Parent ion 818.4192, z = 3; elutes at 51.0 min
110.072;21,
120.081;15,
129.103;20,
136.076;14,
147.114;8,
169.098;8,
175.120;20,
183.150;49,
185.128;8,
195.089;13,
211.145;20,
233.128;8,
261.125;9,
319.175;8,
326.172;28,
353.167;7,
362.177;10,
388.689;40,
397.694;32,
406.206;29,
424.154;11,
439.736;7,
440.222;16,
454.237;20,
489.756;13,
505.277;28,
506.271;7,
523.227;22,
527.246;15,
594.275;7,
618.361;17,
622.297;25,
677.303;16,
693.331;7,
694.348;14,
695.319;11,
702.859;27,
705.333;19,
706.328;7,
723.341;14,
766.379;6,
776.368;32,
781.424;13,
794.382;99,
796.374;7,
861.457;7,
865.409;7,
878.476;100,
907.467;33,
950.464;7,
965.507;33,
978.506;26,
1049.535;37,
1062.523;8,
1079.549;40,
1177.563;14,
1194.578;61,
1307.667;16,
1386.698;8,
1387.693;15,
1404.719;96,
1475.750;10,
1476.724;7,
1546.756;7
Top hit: GHNDVVTAIAAPIDNSPYIVSGSR, 0.99
Chemical formula: C106H169N31O36 | Calculated monoisotopic mass: 2452.2347 Da | Precursor error: +0.5 ppm | Cleavages seen: 20 of 23 | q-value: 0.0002 | Precursor neutral mass: 2452.236 Da
Matched peaks:
H immonium	110.072
Y immonium	136.076
int AP	169.098
y1	175.120
int PI-CO	183.150
int AI	185.128
b2	195.089
int PI	211.145
int PY-CO	233.128
int PY	261.125
y3	319.175
int PID	326.172
b7-H2O(2+)	353.167
b7(2+)	362.177
b8-H2O(2+)	388.689
b8(2+)	397.694
y4	406.206
b4	424.154
y8(2+)	439.736
b9(2+)	454.237
b10(2+)	489.756
y5	505.277
b5	523.227
int PIDNS	527.246
y6	618.361
b6	622.297
y13-NH3(2+)	694.348
y13(2+)	702.859
b7-H2O	705.333
b7-NH3	706.328
b7	723.341
b8-H2O	776.368
y7	781.424
b8	794.382
y8-NH3	861.457
y8	878.476
b9	907.467
y9	965.507
b10	978.506
b11	1049.535
y10-NH3	1062.523
y10	1079.549
y11-NH3	1177.563
y11	1194.578
y12	1307.667
y13-H2O	1386.698
y13-NH3	1387.693
y13	1404.719
y14	1475.750

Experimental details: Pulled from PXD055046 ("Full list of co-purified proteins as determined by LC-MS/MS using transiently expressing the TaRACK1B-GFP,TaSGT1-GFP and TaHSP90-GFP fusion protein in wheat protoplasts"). Sample species: Triticum aestivum. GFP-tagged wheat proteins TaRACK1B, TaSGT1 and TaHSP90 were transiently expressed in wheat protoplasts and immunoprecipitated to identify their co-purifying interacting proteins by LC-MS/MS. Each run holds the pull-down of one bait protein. Recorded for this sample: material: protoplasts; genotype: transient expression of TaSGT1-GFP; treatment: bait TaSGT1-GFP; time: 16 h after transfection; extract: immunoprecipitation eluate. The protease used was trypsin. Fragmentation by HCD.